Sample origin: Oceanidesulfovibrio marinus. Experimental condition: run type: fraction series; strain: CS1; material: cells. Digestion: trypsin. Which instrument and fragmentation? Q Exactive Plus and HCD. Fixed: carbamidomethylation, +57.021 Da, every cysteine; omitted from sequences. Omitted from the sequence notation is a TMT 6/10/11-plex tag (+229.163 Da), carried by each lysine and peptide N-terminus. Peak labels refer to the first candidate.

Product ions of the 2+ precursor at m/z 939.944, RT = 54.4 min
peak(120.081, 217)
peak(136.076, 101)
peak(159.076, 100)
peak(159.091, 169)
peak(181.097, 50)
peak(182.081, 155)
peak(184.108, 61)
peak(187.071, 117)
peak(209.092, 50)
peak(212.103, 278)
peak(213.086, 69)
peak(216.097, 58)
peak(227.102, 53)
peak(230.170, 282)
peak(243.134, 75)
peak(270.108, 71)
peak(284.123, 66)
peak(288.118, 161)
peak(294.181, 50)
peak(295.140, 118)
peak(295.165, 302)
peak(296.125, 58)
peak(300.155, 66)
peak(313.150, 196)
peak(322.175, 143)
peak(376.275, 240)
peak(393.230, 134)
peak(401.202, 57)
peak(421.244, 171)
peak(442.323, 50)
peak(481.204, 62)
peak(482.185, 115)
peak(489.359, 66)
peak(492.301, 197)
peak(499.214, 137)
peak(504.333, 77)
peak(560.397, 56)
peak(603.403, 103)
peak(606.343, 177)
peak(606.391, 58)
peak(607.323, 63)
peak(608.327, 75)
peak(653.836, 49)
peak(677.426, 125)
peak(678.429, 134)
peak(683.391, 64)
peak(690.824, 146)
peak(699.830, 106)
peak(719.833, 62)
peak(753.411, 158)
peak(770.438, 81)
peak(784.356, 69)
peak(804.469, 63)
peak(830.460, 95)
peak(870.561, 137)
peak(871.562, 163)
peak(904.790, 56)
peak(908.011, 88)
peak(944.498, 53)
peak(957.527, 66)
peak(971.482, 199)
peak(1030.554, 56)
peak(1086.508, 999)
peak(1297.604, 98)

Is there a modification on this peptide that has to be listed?
Modified: yes (dioxidation on W5).

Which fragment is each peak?
- y1, 182.08
- y2, 295.17
- b1, 393.23
- b2, 492.30
- b3, 606.34
- b4, 753.41
- b5, 971.48
- b6, 1086.51
- b8, 1297.60
- int TGE-H2O, 270.11
- int TGE, 288.12
- int PNT-H2O, 295.14
- int GEL, 300.16
- int PNT, 313.15
- int TGEL, 401.20
- int PNTGE, 499.21
- imm F, 120.08
- imm Y, 136.08
- imm W, 159.09
- tag ion, 230.17

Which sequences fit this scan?
YVNFW[Dioxidation]DPNTGELY (good, 90%)

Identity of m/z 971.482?
m/z: 971.482 | Ion: b5 | Description: the first 5 residues (YVNFW), charge 1+

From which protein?
Branched-chain amino acid ABC transporter substrate-binding protein (DQK91_04950, A0A6P1ZNW6), residues 365 to 377.